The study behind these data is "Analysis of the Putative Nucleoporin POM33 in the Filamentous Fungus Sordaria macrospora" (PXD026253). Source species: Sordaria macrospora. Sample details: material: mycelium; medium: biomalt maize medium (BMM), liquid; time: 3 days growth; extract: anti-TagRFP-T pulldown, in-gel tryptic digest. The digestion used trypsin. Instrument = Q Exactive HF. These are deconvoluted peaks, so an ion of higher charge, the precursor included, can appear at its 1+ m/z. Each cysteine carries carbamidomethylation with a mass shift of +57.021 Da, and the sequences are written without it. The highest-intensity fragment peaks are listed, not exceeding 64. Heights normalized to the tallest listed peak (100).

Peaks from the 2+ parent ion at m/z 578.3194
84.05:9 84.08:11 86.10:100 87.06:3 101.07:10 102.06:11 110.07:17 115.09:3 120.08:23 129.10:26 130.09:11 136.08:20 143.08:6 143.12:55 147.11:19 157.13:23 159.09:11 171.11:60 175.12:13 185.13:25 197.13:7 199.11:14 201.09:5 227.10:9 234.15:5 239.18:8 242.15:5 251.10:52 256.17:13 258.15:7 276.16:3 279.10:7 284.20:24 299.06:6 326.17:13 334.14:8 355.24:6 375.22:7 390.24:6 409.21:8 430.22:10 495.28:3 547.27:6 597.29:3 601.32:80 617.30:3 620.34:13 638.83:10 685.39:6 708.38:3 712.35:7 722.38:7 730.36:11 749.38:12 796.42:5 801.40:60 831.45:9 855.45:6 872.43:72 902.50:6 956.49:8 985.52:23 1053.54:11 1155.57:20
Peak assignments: 147.11 [y1]; 276.16 [y2]; 375.22 [y3]; 601.32 [y5]; 730.36 [y6]; 801.40 [y7]; 872.43 [y8]; 985.52 [y9]; 171.11 [b2]; 284.20 [b3]; 355.24 [b4]; 129.10 [y1-H2O]; 130.09 [y1-NH3]; 258.15 [y2-H2O]; 712.35 [y6-H2O]; 143.12 [a2]; 115.09 [int AA-CO]; 143.08 [int AA]; 157.13 [int IA-CO]; 185.13 [int IA]; 199.11 [int EP-CO]; 201.09 [int AE]; 227.10 [int EP]; 256.17 [int IAA]; 326.17 [int PEV]; 84.05 [imm(E-H2O)]; 84.08 [imm(K-NH3)]; 86.10 [imm(L/I)]; 102.06 [imm(E)]
Likeliest peptide: AVIAAEPEVT(fo)K (high)
Mods: formylation on T10
Chemical formula: C51H86N12O18
Error: +5.1 ppm
Explained intensity: 67%
Cleavages seen: 8 of 10
Protein: Dihydroxyacetone kinase (SMACR_02626, A0A8S9A4M4)
Residues: 426-436
Organism: Sordaria macrospora
Order not shown by the fragments: A1-V2, P7-E8